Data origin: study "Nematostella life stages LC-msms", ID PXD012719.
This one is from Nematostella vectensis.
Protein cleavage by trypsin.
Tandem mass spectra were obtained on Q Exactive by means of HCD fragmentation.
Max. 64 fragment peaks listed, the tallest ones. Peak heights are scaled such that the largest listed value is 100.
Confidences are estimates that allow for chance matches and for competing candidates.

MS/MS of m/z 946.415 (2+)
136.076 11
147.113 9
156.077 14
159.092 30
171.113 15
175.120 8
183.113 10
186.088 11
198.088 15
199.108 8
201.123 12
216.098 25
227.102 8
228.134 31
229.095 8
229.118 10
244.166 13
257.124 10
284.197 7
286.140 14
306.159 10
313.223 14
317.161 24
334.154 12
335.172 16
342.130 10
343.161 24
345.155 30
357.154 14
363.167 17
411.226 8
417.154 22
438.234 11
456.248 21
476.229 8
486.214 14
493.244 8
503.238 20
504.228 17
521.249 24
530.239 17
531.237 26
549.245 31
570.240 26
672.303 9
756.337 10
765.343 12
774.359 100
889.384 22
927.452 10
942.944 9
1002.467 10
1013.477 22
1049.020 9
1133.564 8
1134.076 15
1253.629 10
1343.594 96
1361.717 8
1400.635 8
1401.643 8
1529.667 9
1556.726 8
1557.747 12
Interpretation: GGTFWPEDIDPFLC(cam)TH
Probability correct: 99%
Also possible: none found
Bond coverage: 10 of 15; Observed mass: 1890.815 Da; Cleavage: one end was not made by the enzyme
Peaks accounted for:
m/z 156.08: y1
m/z 257.12: y2
m/z 417.15: y3
m/z 530.24: y4
m/z 774.36: y6
m/z 889.38: y7
m/z 1002.47: y8
m/z 1343.59: y11
m/z 672.30: y11^2+
m/z 1529.67: y12
m/z 765.34: y12^2+
m/z 216.10: b3
m/z 363.17: b4
m/z 549.25: b5
m/z 198.09: b3-H2O
m/z 345.16: b4-H2O
m/z 531.24: b5-H2O
m/z 335.17: a4
m/z 521.25: a5
m/z 199.11: internal-PE-CO
m/z 201.12: internal-DI-CO
m/z 227.10: internal-PE
m/z 229.12: internal-DI
m/z 306.16: internal-FW-CO
m/z 334.15: internal-FW
m/z 342.13: internal-PED
m/z 570.24: internal-PEDID
m/z 159.09: W immonium